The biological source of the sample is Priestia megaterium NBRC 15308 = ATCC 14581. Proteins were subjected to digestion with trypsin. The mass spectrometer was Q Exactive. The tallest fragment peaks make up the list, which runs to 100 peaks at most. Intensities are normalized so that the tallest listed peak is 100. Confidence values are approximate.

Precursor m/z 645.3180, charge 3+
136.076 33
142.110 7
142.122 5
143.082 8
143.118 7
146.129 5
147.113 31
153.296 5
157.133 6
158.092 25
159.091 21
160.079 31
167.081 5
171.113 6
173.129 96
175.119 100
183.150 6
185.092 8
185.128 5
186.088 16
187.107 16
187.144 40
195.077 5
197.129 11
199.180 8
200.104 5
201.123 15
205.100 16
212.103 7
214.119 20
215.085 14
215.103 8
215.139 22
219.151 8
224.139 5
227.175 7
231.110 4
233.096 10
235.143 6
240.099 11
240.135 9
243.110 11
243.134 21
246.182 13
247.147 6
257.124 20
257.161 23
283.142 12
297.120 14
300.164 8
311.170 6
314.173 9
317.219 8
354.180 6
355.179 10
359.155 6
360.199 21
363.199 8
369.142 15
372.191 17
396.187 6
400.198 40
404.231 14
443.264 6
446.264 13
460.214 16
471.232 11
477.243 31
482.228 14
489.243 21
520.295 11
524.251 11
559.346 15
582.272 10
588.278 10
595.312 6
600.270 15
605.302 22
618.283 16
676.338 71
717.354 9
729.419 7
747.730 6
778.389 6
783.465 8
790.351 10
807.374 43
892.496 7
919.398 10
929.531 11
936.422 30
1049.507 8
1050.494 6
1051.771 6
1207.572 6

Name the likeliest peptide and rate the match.
AANAGGVSVSALEMAQNSTR
Estimated confidence: 99%

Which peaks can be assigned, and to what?
175.119 → y1
676.338 → y6
807.374 → y7
477.243 → y4
936.422 → y8
158.092 → y1-NH3
605.302 → y5
257.124 → b3
214.119 → GGV internal
186.088 → AGG internal
460.214 → y4-NH3
240.099 → b3-NH3
243.110 → NAG internal
524.251 → b7-NH3
790.351 → y7-NH3
588.278 → y5-NH3
919.398 → y8-NH3
314.173 → ALE internal
1049.507 → y9
143.082 → b2
363.199 → y3
1207.572 → y11

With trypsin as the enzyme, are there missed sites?
It has none.

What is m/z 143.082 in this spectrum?
Ion b2 is the peak at m/z 143.082: the first 2 residues (AA), charge 1+.

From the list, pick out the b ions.
b2 and b3.